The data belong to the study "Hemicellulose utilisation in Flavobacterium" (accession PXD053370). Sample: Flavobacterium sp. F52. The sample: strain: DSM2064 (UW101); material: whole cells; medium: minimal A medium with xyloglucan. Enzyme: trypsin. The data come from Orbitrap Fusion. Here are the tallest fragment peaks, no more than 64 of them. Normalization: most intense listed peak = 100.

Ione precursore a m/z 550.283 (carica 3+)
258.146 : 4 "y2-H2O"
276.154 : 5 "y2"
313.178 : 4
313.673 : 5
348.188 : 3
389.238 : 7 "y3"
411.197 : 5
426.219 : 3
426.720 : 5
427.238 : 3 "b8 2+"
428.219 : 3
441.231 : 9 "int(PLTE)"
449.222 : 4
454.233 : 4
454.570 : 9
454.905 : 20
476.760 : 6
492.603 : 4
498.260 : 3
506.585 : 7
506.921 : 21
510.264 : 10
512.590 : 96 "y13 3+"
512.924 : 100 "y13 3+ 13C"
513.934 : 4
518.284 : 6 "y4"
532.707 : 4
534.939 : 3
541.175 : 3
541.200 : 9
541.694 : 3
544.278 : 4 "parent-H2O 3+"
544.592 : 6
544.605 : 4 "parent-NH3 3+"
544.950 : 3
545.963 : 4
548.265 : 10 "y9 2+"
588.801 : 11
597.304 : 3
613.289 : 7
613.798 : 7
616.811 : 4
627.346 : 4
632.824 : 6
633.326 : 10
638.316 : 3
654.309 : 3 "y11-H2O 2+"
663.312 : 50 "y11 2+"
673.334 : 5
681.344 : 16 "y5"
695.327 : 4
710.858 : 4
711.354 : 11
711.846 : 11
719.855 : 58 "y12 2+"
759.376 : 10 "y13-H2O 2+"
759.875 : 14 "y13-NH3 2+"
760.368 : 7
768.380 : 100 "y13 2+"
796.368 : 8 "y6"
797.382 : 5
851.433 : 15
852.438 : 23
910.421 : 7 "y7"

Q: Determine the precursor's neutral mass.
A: From (m/z − 1.00728) × 3 we get 1647.827 Da.

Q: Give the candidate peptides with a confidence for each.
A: IPLTEGKNDYELEK [0.99]